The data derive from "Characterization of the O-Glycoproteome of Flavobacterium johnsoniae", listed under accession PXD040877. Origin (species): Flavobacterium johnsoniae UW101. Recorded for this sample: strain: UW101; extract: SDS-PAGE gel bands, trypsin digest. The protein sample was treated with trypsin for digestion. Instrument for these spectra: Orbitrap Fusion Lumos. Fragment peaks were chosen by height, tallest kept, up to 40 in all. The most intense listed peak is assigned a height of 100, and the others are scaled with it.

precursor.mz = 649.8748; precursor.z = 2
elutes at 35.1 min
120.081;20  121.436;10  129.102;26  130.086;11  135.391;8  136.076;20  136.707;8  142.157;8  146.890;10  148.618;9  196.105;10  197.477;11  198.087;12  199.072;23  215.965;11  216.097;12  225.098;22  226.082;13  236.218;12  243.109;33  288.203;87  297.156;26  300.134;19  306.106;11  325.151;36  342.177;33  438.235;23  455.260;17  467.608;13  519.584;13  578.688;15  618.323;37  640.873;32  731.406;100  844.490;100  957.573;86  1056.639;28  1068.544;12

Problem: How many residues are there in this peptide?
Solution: Residues: 11.

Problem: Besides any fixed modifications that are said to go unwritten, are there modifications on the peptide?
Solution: No, none to report.

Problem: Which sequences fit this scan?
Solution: QNVLILQSDIR, 99%

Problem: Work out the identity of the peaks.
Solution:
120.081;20[n/a]  121.436;10[n/a]  129.102;26[n/a]  130.086;11[n/a]  135.391;8[n/a]  136.076;20[n/a]  136.707;8[n/a]  142.157;8[n/a]  146.890;10[n/a]  148.618;9[n/a]  196.105;10[n/a]  197.477;11[n/a]  198.087;12[QS-H2O internal]  199.072;23[n/a]  215.965;11[n/a]  216.097;12[QS internal]  225.098;22[b2-H2O]  226.082;13[b2-NH3]  236.218;12[n/a]  243.109;33[b2]  288.203;87[y2]  297.156;26[n/a]  300.134;19[n/a]  306.106;11[n/a]  325.151;36[b3-NH3]  342.177;33[b3]  438.235;23[b4-NH3]  455.260;17[b4]  467.608;13[n/a]  519.584;13[n/a]  578.688;15[n/a]  618.323;37[y5]  640.873;32[precursor-H2O++]  731.406;100[y6]  844.490;100[y7]  957.573;86[y8]  1056.639;28[y9]  1068.544;12[n/a]

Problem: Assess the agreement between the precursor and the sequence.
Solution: Taking 649.8750 as the calculated m/z, the error equals -0.3 ppm.

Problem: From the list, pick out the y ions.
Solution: y2, y5, y6, y7, y8 and y9.